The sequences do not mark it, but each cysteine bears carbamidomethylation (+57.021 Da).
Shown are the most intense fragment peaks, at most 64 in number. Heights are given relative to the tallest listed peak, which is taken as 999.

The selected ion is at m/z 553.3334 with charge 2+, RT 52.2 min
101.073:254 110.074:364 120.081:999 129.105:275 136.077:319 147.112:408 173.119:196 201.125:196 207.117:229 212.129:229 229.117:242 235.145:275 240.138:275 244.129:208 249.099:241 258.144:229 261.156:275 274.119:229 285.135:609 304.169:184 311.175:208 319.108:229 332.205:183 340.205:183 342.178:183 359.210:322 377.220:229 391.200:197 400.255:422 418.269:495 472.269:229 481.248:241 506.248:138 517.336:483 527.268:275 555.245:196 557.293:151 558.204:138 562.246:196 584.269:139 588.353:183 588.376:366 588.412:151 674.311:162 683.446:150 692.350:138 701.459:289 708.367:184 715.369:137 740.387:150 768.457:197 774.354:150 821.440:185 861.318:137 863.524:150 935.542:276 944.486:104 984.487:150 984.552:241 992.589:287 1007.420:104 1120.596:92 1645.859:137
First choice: IGSFLAVGTIK
Estimated probability: 99%
Other possibilities: none close
Formula: C52H88N12O14 | Calculated mass: 1104.6543 Da | Explained intensity: 31% | Backbone bonds with an ion: 8 of 10 | Protein: WD repeat-containing protein 19 (Wdr19, Q3UGF1)
Assigned peaks: 120.081 immonium F | 418.269 y4 | 517.336 y5 | 400.255 y4-H2O | 147.112 y1 | 588.376 y6 | 701.459 y7 | 992.589 y10 | 935.542 y9 | 240.138 b3-H2O | 258.144 b3 | 683.446 y7-H2O

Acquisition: Taxon: Mus musculus. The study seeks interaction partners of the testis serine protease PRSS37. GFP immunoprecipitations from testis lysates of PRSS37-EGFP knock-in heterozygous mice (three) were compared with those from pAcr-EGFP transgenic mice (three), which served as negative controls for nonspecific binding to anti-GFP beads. Sample conditions: material: testis; genotype: PRSS37-EGFP knock-in heterozygous; extract: anti-GFP immunoprecipitation. The digesting enzyme was trypsin. MS instrument: TripleTOF 5600.